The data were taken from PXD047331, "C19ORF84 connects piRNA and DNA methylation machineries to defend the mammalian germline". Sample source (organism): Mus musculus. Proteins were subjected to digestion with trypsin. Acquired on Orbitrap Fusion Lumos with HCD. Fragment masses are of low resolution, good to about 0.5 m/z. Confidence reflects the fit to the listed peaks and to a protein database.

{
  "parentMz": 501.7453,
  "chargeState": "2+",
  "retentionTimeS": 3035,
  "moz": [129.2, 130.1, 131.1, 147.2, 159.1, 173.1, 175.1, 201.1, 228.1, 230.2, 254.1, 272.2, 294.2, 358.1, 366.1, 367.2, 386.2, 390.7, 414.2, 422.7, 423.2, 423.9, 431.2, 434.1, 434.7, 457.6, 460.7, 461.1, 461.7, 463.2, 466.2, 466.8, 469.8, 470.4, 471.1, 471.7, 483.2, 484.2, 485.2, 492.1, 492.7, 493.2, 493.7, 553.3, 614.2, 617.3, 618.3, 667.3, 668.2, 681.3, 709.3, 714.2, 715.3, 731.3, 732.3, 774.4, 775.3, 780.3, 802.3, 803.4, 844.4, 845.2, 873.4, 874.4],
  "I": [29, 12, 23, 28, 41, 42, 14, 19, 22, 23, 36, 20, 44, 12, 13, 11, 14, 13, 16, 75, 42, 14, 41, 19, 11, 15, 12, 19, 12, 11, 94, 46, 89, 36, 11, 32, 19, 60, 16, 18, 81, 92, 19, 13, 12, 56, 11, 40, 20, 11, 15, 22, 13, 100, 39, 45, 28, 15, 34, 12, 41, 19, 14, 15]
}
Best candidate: ASLNWHM[Oxidation]K - 99%
Mods: oxidation on M7
Theoretical neutral mass: 1001.4753 Da
Intensity explained: 42%
Bond coverage: 7 of 7
Neutral mass: 1001.476 Da
Ions assigned: 129.2: y1-H2O; 131.1: a2; 147.2: y1; 254.1: b3-H2O; 272.2: b3; 294.2: y2; 386.2: b4; 414.2: y3-NH3; 422.7: y6^2+; 431.2: y3; 466.2: y7^2+; 492.7: prec-H2O^2+; 617.3: y4; 618.3: y4 isotope; 681.3: a6; 709.3: b6; 731.3: y5; 732.3: y5 isotope; 844.4: y6; 845.2: y6 isotope